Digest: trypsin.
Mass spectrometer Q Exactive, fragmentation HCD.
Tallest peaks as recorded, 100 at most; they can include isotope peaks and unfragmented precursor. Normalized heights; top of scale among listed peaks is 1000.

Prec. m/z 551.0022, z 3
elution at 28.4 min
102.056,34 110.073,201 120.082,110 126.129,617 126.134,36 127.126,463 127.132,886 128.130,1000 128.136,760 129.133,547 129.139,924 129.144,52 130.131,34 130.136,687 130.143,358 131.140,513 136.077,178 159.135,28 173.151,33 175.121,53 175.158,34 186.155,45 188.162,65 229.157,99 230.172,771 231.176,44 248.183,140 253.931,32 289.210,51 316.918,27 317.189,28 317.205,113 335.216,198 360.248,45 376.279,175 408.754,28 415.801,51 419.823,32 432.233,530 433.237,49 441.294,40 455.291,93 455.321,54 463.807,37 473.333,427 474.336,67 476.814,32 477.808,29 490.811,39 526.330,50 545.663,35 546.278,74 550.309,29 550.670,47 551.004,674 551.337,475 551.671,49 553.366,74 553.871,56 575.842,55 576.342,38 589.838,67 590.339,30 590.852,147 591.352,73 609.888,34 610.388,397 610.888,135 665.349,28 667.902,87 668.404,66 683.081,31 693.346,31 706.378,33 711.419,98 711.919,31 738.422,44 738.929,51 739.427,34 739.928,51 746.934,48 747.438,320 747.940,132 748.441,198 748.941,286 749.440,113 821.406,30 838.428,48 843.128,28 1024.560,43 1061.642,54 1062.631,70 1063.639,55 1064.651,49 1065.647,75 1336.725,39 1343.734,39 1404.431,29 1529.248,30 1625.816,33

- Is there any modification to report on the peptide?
  Yes. What should be reported: a TMT 6/10/11-plex tag on the N-terminus, deamidation on N2, a TMT 6/10/11-plex tag on K6 and a TMT 6/10/11-plex tag on K8.

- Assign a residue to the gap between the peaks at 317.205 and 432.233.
  Gap: 115.028 | Match: asparagine (N) with deamidation | Residue mass: 115.027

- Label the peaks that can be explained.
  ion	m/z
y_1	376.279
y_2	473.333
y_3²⁺	415.801
y_5²⁺	553.366
y_6²⁺	610.388
y_7²⁺	667.902
b_1	317.205
b_2	432.233
b_3	546.278
b_4	693.346
b_5	821.406
b_6²⁺	589.838
y_2-H2O	455.321
a_1	289.210
a_4	665.349
prec³⁺	551.004
int. NFQK(+229.16)	747.438
imm. F	120.082
intact tag	230.172
tag reporter	126.129
tag reporter	126.134
tag reporter	127.126
tag reporter	127.132
tag reporter	128.130
tag reporter	128.136
tag reporter	129.133
tag reporter	129.139
tag reporter	129.144
tag reporter	130.131
tag reporter	130.136
tag reporter	130.143
tag reporter	131.140
intact tag M+1	231.176
b_2 M+1	433.237
y_2 M+1	474.336
prec³⁺ M+1	551.337
prec³⁺ M+2	551.671
y_5²⁺ M+1	553.871
b_6²⁺ M+1	590.339
y_6²⁺ M+1	610.888
y_7²⁺ M+1	668.404
int. NFQK(+229.16) M+1	748.441
int. NFQK(+229.16) M+2	749.440

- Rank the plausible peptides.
  (+229.16)-SN(+0.98)NFQK(+229.16)PK(+229.16), high

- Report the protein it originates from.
  Myosin-3 (Myh3, P13541, Mus musculus), residues 561 to 568 (other genes whose proteins hold it: 4).